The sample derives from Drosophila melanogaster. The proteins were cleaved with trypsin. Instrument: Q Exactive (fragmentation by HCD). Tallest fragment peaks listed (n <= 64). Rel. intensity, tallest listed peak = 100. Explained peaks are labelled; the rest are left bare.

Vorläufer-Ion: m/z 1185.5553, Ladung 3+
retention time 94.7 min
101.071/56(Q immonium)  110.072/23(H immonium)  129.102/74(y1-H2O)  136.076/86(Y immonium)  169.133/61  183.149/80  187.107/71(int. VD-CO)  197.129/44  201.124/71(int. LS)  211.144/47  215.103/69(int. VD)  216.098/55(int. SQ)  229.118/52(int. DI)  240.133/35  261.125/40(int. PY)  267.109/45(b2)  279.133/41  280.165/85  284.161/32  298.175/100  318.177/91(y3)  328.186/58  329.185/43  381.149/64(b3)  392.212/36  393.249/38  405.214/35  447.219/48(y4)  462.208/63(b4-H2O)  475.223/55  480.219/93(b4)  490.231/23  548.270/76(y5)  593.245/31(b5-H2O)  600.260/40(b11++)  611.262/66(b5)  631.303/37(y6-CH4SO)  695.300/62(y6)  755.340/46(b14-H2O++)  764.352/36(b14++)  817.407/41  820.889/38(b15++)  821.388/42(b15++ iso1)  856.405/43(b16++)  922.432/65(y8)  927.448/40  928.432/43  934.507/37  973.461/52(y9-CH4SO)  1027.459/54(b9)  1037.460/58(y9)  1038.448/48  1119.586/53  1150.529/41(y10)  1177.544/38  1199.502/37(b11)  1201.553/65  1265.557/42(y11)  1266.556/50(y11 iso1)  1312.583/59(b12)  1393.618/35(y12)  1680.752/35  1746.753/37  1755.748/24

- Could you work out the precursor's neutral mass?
  3553.644 Da = 3 × (m/z − 1.00728).

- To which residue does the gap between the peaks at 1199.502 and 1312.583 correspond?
  The residue mass of leucine or isoleucine (L/I) is 113.084, which matches the gap of 113.081.

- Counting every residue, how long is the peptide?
  The peptide is 32 residues long.

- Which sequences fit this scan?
    EHNVMGPYVDGLSQLAVTSYQDIDNLM(ox)TEGNK (99%)

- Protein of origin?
  Kinesin heavy chain 73, isoform E (Khc-73, A0A0B4KFR5), residues 172 to 203; number of other genes with the same peptide: 1.

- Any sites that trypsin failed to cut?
  Zero missed sites.

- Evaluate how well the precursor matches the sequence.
  Error +2.8 ppm vs. calculated m/z 1185.5520.